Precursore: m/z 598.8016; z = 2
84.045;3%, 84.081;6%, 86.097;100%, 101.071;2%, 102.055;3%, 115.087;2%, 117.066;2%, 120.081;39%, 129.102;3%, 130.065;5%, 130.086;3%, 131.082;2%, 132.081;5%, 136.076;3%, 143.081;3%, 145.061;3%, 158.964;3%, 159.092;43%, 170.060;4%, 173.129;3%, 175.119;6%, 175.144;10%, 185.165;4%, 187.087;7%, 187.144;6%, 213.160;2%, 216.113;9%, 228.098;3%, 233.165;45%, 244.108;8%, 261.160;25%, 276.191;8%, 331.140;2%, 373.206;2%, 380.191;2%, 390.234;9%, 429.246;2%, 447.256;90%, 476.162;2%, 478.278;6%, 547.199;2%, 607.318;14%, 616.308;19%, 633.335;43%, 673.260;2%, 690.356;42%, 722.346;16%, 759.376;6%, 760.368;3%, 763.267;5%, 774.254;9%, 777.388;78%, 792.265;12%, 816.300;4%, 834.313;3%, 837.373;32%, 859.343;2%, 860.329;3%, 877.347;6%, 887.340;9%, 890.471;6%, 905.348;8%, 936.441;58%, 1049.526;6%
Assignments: 86.097 is L/I immonium, 936.441 is y(8), 233.165 is a(2), 120.081 is F immonium, 837.373 is y(7), 261.160 is b(2), 722.346 is y(6), 607.318 is y(5), 175.119 is y(1), 1049.526 is y(9), 478.278 is y(4), 102.055 is E immonium, 84.045 is E-H2O immonium
Best candidate: FLVDDEGFVR
Assignment confidence: 0.99
Molecular formula: C55H81N13O17
Theoretical neutral mass: 1195.5873 Da
Cleavages seen: 7 of 9
Protein's organism: Nitrososphaera viennensis

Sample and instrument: organism=Nitrososphaera viennensis EN76. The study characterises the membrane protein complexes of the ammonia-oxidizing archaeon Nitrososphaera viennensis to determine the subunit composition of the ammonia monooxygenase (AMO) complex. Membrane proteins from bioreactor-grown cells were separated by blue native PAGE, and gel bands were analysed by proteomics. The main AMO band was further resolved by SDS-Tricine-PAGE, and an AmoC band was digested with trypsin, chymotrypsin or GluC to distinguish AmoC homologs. Enzyme: trypsin. Instrument of acquisition: Q Exactive HF. Processing: isotope clusters collapsed and converted to charge 1; other peaks left as measured.